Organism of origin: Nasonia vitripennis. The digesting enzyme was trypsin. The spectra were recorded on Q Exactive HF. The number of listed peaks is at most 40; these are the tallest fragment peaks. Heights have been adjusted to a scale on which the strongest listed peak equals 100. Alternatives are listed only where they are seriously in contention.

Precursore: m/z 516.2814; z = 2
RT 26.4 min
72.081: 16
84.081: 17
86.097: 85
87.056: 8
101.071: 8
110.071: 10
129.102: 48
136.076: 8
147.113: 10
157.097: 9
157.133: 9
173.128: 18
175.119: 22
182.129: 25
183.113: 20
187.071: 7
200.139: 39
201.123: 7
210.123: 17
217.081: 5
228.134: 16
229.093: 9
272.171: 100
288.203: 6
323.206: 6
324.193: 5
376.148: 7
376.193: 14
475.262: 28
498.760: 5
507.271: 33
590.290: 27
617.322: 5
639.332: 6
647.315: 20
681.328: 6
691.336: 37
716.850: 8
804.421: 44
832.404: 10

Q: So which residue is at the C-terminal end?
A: R, that is, arginine.

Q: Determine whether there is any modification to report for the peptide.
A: No modification to report.

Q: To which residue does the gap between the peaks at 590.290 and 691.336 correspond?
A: The step is 101.046; threonine (T) has residue mass 101.048 and matches it.

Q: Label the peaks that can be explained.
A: {"175.119": "y1 +R", "376.193": "y3 +SN", "475.262": "y4 +V", "590.290": "y5 +D", "691.336": "y6 +T", "804.421": "y7 +L", "228.134": "b2 +QV", "210.123": "b2-18", "323.206": "b3-18", "324.193": "b3-17", "639.332": "b6-17", "101.071": "a1", "200.139": "a2", "507.271": "precursor-18^2", "217.081": "internal TD", "72.081": "imm(V)", "86.097": "imm(L/I)", "87.056": "imm(N)"}

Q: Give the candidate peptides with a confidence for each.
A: QVLTDVSNR (prob. 90%)

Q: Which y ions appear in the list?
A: y1, y3, y4, y5, y6 and y7.

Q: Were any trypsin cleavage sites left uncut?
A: None.

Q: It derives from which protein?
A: COP9 signalosome complex subunit 4 (A0A7M7G989), residues 68 to 76.